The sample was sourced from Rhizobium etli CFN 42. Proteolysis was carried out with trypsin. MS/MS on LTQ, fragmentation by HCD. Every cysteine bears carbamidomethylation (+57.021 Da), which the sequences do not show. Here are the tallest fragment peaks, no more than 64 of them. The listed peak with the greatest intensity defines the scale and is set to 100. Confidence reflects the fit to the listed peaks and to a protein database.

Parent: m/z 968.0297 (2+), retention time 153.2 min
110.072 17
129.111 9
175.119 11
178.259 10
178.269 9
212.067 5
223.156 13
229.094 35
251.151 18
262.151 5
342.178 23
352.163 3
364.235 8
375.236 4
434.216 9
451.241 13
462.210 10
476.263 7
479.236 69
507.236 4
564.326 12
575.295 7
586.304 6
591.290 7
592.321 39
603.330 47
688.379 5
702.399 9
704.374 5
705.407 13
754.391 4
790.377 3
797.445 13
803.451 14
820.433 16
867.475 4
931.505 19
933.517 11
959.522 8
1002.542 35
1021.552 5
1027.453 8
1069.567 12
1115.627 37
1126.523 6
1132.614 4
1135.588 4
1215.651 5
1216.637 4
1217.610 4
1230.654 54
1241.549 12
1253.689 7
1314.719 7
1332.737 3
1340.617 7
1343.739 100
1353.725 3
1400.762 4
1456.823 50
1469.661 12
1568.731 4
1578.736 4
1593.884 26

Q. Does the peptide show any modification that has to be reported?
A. No, none.

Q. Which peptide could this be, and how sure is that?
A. NNIHIIDLAQTVPMLSR - very strong

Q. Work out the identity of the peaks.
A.
mz,ion
1343.739,y12
479.236,b4
1230.654,y11
1456.823,y13
603.330,y5
592.321,b5
1115.627,y10
229.094,b2
1002.542,y9
1593.884,y14
342.178,b3
931.505,y8
251.151,internal IH
110.072,imm H
820.433,b7
803.451,y7
705.407,b6
797.445,y14++
223.156,internal IH-CO
451.241,a4
564.326,a5
175.119,y1
933.517,b8
462.210,b4-NH3
702.399,y6
959.522,precursor-NH3++
364.235,internal IHI
575.295,b5-NH3
1314.719,b12-H2O
586.304,y5-NH3
262.151,y2
1215.651,b11-H2O
212.067,b2-NH3
688.379,b6-NH3
1216.637,b11-NH3
1132.614,b10
375.236,y3
1332.737,b12

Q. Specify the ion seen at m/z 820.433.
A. m/z: 820.433 | Ion: b7 | Description: the first 7 residues (NNIHIID), charge 1+

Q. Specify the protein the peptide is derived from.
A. Small ribosomal subunit protein uS2 (rpsB, Q2K8Y7), residues 38 to 54.